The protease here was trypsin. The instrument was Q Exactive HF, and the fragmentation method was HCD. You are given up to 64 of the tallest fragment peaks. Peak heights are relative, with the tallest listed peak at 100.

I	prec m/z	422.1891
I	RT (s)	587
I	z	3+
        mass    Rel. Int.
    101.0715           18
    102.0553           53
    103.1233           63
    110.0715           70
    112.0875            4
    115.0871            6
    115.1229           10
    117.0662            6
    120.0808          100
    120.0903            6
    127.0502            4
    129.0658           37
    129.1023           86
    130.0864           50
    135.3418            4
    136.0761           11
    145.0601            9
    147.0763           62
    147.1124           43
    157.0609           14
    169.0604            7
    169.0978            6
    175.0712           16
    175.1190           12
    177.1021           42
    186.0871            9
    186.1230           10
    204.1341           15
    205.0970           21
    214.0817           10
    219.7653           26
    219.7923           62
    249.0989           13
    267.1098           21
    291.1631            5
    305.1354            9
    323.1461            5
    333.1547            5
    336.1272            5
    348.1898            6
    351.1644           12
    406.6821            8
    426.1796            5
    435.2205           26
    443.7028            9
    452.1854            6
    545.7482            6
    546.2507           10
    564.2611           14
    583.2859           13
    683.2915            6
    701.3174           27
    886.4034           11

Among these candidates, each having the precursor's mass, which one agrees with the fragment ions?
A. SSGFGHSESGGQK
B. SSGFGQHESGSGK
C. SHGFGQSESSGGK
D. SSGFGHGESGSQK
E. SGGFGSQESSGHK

B = SSGFGQHESGSGK. Totals of matched b and y ions: 5 for A, 12 for B, 5 for C, 6 for D and 2 for E.

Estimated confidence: 99%
Fragment matches: 147.1124 [y1], 204.1341 [y2], 291.1631 [y3], 348.1898 [y4], 435.2205 [y5], 564.2611 [y6], 701.3174 [y7], 351.1644 [y7(2+)], 886.4034 [y9], 443.7028 [y9(2+)], 545.7482 [y11(2+)], 175.0712 [b2], 129.1023 [y1-H2O], 130.0864 [y1-NH3], 186.1230 [y2-H2O], 546.2507 [y6-H2O], 406.6821 [y8-NH3(2+)], 157.0609 [b2-H2O], 214.0817 [b3-H2O], 683.2915 [b7-H2O], 147.0763 [a2], 117.0662 [internal-SG-CO], 127.0502 [internal-SG-H2O], 145.0601 [internal-SG], 177.1021 [internal-GF-CO], 186.0871 [internal-GQ], 205.0970 [internal-GF], 249.0989 [internal-HE-H2O], 267.1098 [internal-HE], 323.1461 [internal-GQH], 333.1547 [internal-FGQ], 452.1854 [internal-GQHE], 101.0715 [Imm-Q], 102.0553 [Imm-E], 110.0715 [Imm-H], 120.0808 [Imm-F]